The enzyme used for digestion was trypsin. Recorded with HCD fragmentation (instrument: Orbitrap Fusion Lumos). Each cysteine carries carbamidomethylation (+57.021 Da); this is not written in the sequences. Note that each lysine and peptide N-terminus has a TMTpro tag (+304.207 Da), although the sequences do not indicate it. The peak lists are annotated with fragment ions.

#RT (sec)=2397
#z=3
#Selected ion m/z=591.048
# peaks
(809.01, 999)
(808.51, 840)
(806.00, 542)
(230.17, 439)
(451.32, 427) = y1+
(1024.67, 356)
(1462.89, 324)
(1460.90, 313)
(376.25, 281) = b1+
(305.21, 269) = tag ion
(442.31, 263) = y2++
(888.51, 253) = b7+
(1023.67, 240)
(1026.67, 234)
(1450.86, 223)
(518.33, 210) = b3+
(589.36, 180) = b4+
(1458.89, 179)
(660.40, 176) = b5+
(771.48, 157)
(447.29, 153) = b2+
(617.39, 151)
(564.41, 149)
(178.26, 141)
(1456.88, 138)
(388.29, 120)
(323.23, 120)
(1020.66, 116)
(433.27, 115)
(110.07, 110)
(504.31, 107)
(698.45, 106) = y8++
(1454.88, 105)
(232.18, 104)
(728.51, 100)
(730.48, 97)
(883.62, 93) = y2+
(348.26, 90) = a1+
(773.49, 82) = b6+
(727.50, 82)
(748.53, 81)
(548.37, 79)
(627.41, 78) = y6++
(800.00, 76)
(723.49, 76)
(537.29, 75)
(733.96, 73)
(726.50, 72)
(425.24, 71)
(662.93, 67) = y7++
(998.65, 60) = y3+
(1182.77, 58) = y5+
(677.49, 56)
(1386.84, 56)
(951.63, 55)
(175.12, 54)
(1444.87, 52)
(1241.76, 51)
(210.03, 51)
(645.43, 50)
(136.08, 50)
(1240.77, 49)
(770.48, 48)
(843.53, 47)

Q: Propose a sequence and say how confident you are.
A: AAAAALDKK
Confidence: 0.99
Not ruled out: none in contention

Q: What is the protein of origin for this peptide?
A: Myosin-6 (Myh6, Q02566), residues 1439 to 1447; it is shared, with other genes numbering 1.

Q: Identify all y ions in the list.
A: y1, y2, y3, y5, y6, y7 and y8.